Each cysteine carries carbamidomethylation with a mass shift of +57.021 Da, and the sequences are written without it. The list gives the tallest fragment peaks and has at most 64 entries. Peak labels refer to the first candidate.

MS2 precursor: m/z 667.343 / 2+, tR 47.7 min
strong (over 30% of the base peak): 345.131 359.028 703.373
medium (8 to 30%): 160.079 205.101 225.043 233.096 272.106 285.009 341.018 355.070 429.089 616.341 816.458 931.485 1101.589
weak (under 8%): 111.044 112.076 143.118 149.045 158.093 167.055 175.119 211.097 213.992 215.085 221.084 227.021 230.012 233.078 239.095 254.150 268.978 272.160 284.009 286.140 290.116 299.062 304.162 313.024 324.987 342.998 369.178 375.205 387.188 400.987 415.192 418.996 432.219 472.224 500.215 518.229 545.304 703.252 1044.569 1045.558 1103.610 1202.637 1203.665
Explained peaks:
* 175.119 = y1
* 304.162 = y2
* 432.219 = y3
* 545.304 = y4
* 616.341 = y5
* 703.373 = y6
* 816.458 = y7
* 931.485 = y8
* 1044.569 = y9
* 1101.589 = y10
* 1202.637 = y11
* 233.096 = b2
* 290.116 = b3
* 518.229 = b5
* 158.093 = y1-17
* 415.192 = y3-17
* 215.085 = b2-18
* 272.106 = b3-18
* 500.215 = b5-18
* 205.101 = a2
* 254.150 = internal TGL-18
* 272.160 = internal TGL
* 286.140 = internal GLD
* 387.188 = internal TGLD
Interpretation: MTGLDLSAIQER
Conf.: 0.99
PTMs: none
Intensity explained: 40%
Species: Homo sapiens
Precursor neutral mass: 1332.671 Da
Stretches of unproven order: none

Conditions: Organism of origin: Homo sapiens. Which fragmentation method? HCD.